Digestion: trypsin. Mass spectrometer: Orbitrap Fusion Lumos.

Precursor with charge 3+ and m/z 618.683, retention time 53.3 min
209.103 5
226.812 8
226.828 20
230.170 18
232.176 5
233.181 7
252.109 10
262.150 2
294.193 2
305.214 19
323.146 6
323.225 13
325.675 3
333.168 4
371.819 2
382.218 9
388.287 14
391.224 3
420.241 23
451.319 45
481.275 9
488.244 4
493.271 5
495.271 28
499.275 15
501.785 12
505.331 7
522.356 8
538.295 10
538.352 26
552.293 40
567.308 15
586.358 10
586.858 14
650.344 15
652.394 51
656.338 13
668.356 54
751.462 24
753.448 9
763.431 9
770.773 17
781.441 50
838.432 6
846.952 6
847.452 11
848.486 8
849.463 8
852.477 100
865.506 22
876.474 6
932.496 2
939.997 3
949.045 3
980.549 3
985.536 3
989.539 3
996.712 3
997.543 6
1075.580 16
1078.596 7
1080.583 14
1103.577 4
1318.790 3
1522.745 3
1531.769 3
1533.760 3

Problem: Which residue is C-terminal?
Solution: Residue: lysine (K).

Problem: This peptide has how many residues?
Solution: 11 residues long.

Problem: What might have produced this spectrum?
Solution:
- [+304.2071]-DFTIAHNVNSK[+304.2071], probability 0.99

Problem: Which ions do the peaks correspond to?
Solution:
| m/z | ion |
|---|---|
| 209.103 | internal AH |
| 252.109 | internal HN |
| 305.214 | whole tag |
| 323.146 | internal AHN |
| 420.241 | b1 |
| 451.319 | y1 |
| 493.271 | y6-NH3++ |
| 495.271 | b6++ |
| 501.785 | y6++ |
| 538.352 | y2 |
| 552.293 | b7++ |
| 567.308 | b2 |
| 650.344 | b3-H2O |
| 652.394 | y3 |
| 668.356 | b3 |
| 751.462 | y4 |
| 753.448 | a4 |
| 763.431 | b4-H2O |
| 781.441 | b4 |
| 848.486 | y5-NH3 |
| 852.477 | b5 |
| 865.506 | y5 |
| 985.536 | y6-NH3 |
| 989.539 | b6 |
| 1075.580 | a7 |
| 1103.577 | b7 |

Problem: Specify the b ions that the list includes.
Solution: b1, b2, b3, b4, b5, b6 and b7.

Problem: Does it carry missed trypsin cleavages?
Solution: No.